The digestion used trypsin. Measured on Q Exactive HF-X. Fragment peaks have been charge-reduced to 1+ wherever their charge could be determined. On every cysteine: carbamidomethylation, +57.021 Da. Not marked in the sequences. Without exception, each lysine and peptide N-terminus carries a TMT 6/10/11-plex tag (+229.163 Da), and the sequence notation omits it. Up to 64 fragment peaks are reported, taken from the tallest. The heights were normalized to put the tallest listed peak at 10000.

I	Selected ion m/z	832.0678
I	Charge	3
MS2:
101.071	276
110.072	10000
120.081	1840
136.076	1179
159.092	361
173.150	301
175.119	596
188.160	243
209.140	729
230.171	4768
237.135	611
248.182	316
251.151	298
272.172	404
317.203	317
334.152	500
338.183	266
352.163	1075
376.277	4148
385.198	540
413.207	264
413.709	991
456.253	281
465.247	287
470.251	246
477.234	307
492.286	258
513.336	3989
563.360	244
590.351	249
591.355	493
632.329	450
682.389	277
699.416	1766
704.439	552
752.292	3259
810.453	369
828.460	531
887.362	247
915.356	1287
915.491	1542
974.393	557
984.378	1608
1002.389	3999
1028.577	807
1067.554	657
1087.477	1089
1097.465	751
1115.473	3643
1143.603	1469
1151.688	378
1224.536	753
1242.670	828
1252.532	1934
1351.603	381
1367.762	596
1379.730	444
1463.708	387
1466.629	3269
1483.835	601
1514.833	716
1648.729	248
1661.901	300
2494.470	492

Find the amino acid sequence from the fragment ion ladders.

Neutral mass 2493.182 Da (precursor m/z 832.0678, 3+).

y series, reading in from the C-terminus, initial value water plus a proton (19.018):
y1 376.277: +357.259 = K(+229.16)
y2 513.336: +137.059 = H
y3 699.416: +186.080 = W
y4 828.460: +129.044 = E
y5 915.491: +87.031 = S
y6 1028.577: +113.086 = L/I
y7 1143.603: +115.026 = D
y8 1242.670: +99.067 = V
y9 1379.730: +137.060 = H
What is left from the last y ion to MH+: 1114.46 = an unassigned stretch

b series (read from the N-terminus; start 1.007, a proton):
b1 317.203: +316.196 = S with the terminal +229.16
b2 477.234: +160.031 = C(+57.02)
b4 752.292: +275.058 = a gap that could be C(+57.02) + D
b5 915.356: +163.064 = Y
b6 1002.389: +87.033 = S
b7 1115.473: +113.084 = L/I
b8 1252.532: +137.059 = H
b9 1351.603: +99.071 = V
b10 1466.629: +115.026 = D

Result: SC[275.058]YSLHVDLSEWHK, incomplete where a mass is shown. Each L may be isoleucine.

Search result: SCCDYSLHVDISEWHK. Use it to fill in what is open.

275.058 Da is C(cam)D, whose residues add up to 275.058.
The peptide's calculated mass is 2493.182 Da.

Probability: 99%
Marked peaks:
| m/z | ion |
|---|---|
| 110.072 | H immonium |
| 136.076 | Y immonium |
| 159.092 | W immonium |
| 209.140 | int. HV-CO |
| 230.171 | cleaved tag |
| 237.135 | int. HV |
| 251.151 | int. LH |
| 317.203 | b1 |
| 338.183 | int. SLH |
| 352.163 | int. HVD |
| 376.277 | y1 |
| 465.247 | int. LHVD |
| 477.234 | b2 |
| 513.336 | y2 |
| 682.389 | y3-NH3 |
| 699.416 | y3 |
| 752.292 | b4 |
| 810.453 | y4-H2O |
| 828.460 | y4 |
| 887.362 | a5 |
| 915.356 | b5 |
| 915.491 | y5 |
| 974.393 | a6 |
| 984.378 | b6-H2O |
| 1002.389 | b6 |
| 1028.577 | y6 |
| 1087.477 | a7 |
| 1097.465 | b7-H2O |
| 1115.473 | b7 |
| 1143.603 | y7 |
| 1224.536 | a8 |
| 1242.670 | y8 |
| 1252.532 | b8 |
| 1351.603 | b9 |
| 1379.730 | y9 |
| 1466.629 | b10 |
| 1648.729 | b12-H2O |